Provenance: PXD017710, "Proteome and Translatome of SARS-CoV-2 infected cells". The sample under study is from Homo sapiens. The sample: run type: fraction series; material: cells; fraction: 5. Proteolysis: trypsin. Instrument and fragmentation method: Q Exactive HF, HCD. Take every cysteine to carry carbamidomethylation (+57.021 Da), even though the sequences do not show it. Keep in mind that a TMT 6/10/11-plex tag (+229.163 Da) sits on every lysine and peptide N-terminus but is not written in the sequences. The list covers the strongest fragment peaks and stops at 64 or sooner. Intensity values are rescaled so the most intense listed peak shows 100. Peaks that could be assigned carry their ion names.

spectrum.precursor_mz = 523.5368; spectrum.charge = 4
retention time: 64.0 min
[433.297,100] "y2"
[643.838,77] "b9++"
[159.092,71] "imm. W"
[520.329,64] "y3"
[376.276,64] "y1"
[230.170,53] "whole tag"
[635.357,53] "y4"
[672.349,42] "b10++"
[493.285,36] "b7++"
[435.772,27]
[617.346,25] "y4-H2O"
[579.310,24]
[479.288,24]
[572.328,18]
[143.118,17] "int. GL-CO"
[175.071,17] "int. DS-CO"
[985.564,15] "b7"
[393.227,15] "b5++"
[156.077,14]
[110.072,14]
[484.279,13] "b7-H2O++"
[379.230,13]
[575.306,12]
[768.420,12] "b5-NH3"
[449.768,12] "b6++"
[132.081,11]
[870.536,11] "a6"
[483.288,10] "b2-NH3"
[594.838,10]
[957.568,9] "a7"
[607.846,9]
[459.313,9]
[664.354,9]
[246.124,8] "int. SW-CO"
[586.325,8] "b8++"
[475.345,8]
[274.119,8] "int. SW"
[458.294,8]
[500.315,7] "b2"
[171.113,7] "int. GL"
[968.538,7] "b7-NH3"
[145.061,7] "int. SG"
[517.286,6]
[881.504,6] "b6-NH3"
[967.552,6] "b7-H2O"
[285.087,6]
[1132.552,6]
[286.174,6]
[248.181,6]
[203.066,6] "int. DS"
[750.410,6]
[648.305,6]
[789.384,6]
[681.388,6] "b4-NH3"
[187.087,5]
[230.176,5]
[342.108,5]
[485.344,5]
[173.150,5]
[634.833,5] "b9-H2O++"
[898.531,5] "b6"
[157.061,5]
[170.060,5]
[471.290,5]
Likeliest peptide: NRPTSISWDGLDSGK
Confidence in the match: firm
PTMs: only the fixed ones
Calculated monoisotopic mass: 2090.1162 Da
Precursor mass error: +0.9 ppm
Backbone bonds with an ion: 11 of 14
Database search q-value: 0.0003
Protein: Phosphatidylethanolamine-binding protein 1 (PEBP1, P30086)
Measured neutral mass: 2090.118 Da
Order not fixed by the main ion series: N1-R2, P3-S5